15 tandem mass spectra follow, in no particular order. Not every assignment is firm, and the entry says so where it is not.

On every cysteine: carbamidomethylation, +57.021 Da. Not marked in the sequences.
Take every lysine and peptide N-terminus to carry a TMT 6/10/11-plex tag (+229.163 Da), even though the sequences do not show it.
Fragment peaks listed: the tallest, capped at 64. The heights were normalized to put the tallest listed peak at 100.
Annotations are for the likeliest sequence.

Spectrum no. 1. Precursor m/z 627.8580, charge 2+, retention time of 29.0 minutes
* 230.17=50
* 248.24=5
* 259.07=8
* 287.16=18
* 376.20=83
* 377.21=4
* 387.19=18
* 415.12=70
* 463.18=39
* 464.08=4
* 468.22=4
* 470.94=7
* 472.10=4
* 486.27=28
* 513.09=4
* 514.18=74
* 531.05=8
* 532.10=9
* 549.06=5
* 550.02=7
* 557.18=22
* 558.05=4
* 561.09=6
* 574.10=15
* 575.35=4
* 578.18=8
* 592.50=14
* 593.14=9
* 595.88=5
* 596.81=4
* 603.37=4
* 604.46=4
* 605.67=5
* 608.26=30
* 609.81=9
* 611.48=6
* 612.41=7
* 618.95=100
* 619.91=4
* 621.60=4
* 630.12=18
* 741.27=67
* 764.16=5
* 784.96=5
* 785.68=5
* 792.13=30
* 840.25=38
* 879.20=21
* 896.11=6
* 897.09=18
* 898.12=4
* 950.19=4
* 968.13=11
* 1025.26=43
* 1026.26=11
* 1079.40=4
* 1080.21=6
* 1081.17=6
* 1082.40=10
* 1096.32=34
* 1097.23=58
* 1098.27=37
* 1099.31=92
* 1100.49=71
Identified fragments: 376.20 -> y_1 +K | 463.18 -> y_2 +S | 741.27 -> y_4 +DY | 840.25 -> y_5 +V | 287.16 -> b_1 +G | 415.12 -> b_2 +Q | 514.18 -> b_3 +V | 879.20 -> b_6 +DYS | 608.26 -> y_3-H2O | 259.07 -> a_1 | 387.19 -> a_2 | 486.27 -> a_3 | 618.95 -> parent-H2O(2+) | 377.21 -> y_1 iso1 | 464.08 -> y_2 iso1
Assignment: GQVDYSK
Estimated confidence: tentative

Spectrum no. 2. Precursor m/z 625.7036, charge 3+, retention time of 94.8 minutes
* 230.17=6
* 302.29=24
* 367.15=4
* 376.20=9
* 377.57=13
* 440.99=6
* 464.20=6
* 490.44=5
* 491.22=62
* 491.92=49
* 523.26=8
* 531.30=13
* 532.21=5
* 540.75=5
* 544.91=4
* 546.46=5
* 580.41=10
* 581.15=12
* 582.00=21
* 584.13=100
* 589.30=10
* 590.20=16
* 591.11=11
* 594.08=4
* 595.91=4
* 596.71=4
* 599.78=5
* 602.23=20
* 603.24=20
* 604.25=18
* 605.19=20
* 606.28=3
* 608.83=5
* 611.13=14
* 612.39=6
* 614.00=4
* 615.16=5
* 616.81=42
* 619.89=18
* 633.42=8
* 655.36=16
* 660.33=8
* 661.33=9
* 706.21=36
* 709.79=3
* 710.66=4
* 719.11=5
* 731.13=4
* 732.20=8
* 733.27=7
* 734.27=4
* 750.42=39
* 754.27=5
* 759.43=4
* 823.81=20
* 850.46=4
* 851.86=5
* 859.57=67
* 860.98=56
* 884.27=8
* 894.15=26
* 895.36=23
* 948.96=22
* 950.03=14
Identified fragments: 376.20 -> y_1 +K | 491.22 -> y_4(2+) +TFK | 584.13 -> y_6(2+) +AD | 706.21 -> y_8(2+) +PF | 464.20 -> b_2 +FS | 750.42 -> b_9(2+) or y_9(2+) | 619.89 -> parent-H2O(3+)
Assignment: FSPFADTFKK
Estimated confidence: tentative

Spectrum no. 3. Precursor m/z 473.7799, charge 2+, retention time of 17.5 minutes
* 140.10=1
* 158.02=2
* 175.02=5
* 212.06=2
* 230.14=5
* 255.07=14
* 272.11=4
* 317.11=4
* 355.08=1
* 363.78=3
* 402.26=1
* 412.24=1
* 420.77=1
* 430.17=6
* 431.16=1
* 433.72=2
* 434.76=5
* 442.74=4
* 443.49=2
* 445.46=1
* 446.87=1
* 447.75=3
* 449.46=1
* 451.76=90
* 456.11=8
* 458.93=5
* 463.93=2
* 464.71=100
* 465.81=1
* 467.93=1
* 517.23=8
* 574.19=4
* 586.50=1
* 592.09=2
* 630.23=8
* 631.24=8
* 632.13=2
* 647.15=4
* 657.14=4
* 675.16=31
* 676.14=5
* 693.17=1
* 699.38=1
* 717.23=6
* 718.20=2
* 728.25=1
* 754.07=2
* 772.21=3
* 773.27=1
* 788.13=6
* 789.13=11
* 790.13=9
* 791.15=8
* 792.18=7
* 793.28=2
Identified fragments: 175.02 -> y_1 +R | 272.11 -> y_2 +P | 630.23 -> y_6 | 317.11 -> b_1 +S | 574.19 -> b_4 +LSG | 675.16 -> b_5 +T | 772.21 -> b_6 +P | 158.02 -> y_1-NH3 | 255.07 -> y_2-NH3 | 517.23 -> y_5 or b_3 | 464.71 -> parent-H2O(2+) | 676.14 -> b_5 iso1 | 773.27 -> b_6 iso1
Assignment: SLSGTPR
Estimated confidence: fair

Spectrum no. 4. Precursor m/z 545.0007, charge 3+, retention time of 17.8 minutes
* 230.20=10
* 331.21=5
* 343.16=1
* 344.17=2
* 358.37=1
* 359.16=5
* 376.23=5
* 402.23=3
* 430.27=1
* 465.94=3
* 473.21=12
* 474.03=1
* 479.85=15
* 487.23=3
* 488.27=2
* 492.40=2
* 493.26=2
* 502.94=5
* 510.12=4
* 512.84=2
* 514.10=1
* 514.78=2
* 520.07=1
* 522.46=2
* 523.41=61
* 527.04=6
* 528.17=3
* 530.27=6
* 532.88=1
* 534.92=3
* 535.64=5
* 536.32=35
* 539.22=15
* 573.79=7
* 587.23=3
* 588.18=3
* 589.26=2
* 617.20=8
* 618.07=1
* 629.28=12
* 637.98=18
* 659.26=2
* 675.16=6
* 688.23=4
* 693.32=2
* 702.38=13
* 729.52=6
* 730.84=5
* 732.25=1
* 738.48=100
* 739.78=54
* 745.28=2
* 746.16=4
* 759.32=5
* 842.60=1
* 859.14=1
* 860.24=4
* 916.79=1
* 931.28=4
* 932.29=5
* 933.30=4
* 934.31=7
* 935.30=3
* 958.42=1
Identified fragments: 376.23 -> y_1 +K | 479.85 -> y_4(2+) +PQK | 523.41 -> y_5(2+) +S | 573.79 -> y_6(2+) +T | 637.98 -> y_7(2+) +Q | 487.23 -> b_2 +EQ | 588.18 -> b_3 +T | 675.16 -> b_4 +S | 629.28 -> b_7(2+) +PQK | 331.21 -> a_1 | 539.22 -> parent-H2O(3+) | 589.26 -> b_3 iso1
Assignment: EQTSPQKK
Estimated confidence: fair

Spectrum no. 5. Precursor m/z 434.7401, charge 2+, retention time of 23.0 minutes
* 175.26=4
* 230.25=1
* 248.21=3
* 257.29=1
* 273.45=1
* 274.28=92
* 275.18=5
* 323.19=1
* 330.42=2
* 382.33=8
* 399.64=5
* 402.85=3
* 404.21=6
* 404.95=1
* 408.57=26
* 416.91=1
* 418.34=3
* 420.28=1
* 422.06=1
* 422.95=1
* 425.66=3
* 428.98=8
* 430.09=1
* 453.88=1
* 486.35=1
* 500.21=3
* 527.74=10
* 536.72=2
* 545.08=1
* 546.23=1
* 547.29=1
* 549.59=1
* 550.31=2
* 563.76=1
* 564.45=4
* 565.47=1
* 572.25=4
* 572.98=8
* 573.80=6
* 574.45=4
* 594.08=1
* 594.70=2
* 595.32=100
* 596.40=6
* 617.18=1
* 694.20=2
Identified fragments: none
Assignment: unassigned

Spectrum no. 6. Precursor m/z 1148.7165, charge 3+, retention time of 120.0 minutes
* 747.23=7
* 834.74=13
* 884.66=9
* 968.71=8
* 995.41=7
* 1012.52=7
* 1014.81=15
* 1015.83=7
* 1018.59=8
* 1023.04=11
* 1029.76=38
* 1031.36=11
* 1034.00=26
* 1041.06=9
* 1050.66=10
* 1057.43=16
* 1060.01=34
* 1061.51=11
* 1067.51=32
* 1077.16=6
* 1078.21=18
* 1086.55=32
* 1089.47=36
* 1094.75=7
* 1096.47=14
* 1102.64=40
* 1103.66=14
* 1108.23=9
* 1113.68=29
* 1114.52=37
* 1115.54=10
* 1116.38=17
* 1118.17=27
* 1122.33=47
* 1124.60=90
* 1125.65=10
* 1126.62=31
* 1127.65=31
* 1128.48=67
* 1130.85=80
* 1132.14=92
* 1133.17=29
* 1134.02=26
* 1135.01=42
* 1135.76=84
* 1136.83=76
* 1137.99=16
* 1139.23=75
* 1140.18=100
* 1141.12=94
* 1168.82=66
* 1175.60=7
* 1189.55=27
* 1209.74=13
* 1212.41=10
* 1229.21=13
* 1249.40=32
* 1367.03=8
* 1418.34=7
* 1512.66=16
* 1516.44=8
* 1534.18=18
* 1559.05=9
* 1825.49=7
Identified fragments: none
Assignment: unassigned

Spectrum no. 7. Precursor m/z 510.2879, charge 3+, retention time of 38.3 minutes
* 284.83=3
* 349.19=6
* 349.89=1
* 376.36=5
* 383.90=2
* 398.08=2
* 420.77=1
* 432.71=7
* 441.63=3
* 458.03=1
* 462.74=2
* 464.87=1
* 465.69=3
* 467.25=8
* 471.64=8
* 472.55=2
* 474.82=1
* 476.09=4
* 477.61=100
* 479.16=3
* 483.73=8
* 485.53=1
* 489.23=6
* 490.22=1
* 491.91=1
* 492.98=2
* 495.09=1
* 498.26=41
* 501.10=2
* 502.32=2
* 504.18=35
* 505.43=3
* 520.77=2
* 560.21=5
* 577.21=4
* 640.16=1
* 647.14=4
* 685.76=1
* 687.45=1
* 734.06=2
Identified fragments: 489.23 -> y_2 +LK | 560.21 -> y_3 +A | 647.14 -> y_4 +S | 398.08 -> b_4(2+) | 441.63 -> b_5(2+) +S | 577.21 -> b_8(2+) +SAL | 467.25 -> y_7-H3PO4(2+) | 284.83 -> b_3-H3PO4(2+) | 349.19 -> b_4-H3PO4(2+) | 471.64 -> b_7-H3PO4(2+) | 477.61 -> parent-H3PO4(3+) | 504.18 -> parent-H2O(3+) | 490.22 -> y_2 iso1
Assignment: RLS[Phospho]ESSALK
Estimated confidence: fair

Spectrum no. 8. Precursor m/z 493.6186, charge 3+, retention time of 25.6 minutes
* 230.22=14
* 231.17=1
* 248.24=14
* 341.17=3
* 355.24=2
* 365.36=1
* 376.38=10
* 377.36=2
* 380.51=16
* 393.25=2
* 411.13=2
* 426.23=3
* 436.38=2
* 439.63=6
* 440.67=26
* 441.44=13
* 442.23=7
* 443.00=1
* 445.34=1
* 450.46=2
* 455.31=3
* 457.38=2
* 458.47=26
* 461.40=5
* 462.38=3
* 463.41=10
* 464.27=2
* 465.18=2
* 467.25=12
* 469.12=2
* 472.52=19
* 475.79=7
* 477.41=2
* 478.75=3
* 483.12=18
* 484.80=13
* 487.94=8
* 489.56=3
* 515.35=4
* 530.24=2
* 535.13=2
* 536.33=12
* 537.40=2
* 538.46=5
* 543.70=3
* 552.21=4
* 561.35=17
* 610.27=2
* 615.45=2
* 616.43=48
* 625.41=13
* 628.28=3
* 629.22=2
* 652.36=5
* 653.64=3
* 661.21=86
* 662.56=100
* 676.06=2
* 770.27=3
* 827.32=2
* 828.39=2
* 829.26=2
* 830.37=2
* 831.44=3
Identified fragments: none
Assignment: no reliable match

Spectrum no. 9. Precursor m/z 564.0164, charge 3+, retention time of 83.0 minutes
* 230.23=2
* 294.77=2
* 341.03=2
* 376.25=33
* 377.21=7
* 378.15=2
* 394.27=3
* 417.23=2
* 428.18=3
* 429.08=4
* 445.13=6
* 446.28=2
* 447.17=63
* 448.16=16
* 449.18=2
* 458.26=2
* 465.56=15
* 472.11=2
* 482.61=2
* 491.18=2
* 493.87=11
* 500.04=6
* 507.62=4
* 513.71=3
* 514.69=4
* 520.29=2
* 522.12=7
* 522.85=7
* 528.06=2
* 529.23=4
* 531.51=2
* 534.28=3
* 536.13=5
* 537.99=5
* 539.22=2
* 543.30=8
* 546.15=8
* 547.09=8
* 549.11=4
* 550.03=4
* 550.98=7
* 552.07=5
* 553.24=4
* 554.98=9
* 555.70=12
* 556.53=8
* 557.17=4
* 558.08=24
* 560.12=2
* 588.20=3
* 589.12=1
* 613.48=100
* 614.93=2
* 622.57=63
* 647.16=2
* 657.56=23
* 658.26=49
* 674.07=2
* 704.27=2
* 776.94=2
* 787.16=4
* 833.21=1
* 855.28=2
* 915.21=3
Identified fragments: 376.25 -> y_1 +K | 447.17 -> y_2 +A | 704.27 -> y_5 +GSL | 445.13 -> b_2 +QS | 493.87 -> b_7(2+) | 622.57 -> b_10(2+) +GSL | 658.26 -> b_11(2+) +A | 543.30 -> y_3-NH3 | 613.48 -> b_10-H2O(2+) | 558.08 -> parent-H2O(3+) | 377.21 -> y_1 iso1 | 446.28 -> b_2 iso1 | 448.16 -> y_2 iso1
Assignment: QSVVVLMGSLAK
Estimated confidence: fair

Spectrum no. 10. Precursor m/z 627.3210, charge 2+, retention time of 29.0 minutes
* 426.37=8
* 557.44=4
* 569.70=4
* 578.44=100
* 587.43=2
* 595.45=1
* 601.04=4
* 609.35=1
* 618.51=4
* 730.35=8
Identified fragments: 426.37 -> y_4 | 730.35 -> b_4-H3PO4 | 578.44 -> parent-H3PO4(2+) | 618.51 -> parent-H2O(2+)
Assignment: RQFS[Phospho]PGPR
Estimated confidence: tentative

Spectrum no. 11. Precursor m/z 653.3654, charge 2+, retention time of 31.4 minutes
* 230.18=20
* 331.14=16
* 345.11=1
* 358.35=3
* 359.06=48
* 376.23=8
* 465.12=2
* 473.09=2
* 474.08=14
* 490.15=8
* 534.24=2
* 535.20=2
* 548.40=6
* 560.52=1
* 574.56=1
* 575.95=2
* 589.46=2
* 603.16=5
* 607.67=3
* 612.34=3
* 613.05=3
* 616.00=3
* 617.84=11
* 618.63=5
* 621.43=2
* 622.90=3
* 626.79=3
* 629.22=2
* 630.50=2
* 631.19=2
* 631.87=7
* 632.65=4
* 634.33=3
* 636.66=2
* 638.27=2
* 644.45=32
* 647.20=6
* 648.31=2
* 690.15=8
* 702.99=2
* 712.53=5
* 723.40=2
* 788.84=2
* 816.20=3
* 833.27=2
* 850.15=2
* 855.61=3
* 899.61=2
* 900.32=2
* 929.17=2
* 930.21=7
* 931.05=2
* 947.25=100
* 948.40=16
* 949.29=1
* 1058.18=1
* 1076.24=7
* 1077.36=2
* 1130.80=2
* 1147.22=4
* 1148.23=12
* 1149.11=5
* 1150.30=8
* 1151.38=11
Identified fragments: 376.23 -> y_1 +K | 490.15 -> y_2 +N | 603.16 -> y_3 +L | 690.15 -> y_4 +S | 850.15 -> y_5 +C | 947.25 -> y_6 +P | 474.08 -> y_6(2+) | 359.06 -> b_1 +E | 616.00 -> b_3 +PC | 816.20 -> b_5 +SL | 473.09 -> y_2-NH3 | 331.14 -> a_1 | 644.45 -> parent-H2O(2+) | 948.40 -> y_6 iso1
Assignment: EPCSLNK
Estimated confidence: good

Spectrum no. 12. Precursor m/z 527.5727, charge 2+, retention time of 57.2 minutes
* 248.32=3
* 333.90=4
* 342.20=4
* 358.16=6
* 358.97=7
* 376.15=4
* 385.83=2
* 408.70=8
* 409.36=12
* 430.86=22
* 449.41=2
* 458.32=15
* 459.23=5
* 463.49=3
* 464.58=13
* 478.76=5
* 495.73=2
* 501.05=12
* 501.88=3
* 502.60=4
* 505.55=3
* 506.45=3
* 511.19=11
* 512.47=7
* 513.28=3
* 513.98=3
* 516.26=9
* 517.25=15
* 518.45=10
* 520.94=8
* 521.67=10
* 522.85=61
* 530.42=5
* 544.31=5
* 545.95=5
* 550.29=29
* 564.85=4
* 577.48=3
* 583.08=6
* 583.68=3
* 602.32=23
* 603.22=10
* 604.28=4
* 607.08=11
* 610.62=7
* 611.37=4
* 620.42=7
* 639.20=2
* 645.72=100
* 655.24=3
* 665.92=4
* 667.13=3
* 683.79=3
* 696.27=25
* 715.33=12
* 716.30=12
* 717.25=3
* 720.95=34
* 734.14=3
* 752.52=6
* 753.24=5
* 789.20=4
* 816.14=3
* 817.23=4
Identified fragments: none
Assignment: unassigned

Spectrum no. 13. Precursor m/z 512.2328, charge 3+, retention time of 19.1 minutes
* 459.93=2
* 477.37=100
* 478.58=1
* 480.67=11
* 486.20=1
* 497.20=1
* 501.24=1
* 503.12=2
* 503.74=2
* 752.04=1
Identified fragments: none
Assignment: no confident match

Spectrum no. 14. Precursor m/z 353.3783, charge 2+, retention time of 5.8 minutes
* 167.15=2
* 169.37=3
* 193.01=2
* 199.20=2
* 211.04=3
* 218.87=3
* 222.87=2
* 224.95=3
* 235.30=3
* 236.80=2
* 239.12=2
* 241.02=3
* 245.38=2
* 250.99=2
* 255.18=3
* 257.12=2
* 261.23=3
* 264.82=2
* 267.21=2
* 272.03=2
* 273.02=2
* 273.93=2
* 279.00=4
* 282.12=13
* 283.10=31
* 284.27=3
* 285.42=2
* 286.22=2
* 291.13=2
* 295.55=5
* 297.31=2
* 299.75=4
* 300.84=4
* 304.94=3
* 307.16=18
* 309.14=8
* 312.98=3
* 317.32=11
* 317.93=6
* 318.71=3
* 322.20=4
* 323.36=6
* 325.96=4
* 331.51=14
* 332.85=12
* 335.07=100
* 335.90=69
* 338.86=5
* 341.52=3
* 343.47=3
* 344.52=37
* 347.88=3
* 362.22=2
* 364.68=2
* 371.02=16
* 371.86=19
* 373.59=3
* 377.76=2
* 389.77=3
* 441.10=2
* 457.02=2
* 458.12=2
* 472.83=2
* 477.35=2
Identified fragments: none
Assignment: not identified

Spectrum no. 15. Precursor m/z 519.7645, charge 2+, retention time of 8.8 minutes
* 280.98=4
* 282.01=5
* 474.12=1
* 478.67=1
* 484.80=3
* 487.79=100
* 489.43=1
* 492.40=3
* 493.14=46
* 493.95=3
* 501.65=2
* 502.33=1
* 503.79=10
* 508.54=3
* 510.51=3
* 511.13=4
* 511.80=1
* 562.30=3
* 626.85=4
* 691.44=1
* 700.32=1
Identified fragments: none
Assignment: not identified

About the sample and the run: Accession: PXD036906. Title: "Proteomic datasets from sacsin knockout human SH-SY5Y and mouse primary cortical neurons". The sample was prepared from Mus musculus. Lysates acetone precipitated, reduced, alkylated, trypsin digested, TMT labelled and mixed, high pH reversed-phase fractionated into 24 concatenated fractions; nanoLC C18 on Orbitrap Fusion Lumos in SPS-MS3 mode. Digestion enzyme: trypsin. The peptide ions were fragmented by CID. Expect fragment mass errors of up to 0.5 m/z.